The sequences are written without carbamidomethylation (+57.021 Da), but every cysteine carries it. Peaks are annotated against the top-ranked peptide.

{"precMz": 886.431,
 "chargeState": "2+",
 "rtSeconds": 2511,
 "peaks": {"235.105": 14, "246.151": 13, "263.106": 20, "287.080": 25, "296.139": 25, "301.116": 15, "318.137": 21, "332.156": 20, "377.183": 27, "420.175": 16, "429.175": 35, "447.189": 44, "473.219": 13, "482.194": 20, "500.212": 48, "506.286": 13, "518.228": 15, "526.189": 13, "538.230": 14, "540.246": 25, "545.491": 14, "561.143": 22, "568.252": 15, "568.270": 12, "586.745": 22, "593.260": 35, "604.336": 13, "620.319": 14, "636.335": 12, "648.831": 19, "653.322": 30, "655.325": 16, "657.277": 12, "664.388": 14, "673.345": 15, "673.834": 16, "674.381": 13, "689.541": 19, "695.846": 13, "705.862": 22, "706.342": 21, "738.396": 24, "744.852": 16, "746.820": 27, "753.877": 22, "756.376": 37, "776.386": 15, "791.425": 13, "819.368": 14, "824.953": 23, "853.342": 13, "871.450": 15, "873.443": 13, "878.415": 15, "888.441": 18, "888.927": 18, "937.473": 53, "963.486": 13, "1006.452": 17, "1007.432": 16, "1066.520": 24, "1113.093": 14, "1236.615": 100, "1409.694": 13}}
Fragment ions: y3 377.183 | y4 540.246 | y5 653.322 | y8 937.473 | y9 1066.520 | y11 1236.615 | b2 263.106 | b6 593.260 | b7 706.342 | b10 1006.452 | y13-H2O++ 695.846 | b4-H2O 447.189 | b5-H2O 518.228 | a2 235.105 | int EGN 301.116
Peptide: DFTTAGLEGNLLYDSR, 99%
Mods: none
Monoisotopic mass: 1770.8424 Da
Explained intensity: 34%
From protein: Bacterial surface antigen (D15) domain-containing protein (BruAb1_0048, Q57FW8)
Position in protein: 439-454
Organism: Brucella abortus
Precursor neutral mass: 1770.847 Da
Residues whose order the peaks leave open: D1-F2, T3-A5, G9-N10, D14-R16

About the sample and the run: Source organism: Brucella abortus. The protease used was trypsin. These spectra were measured on timsTOF Pro.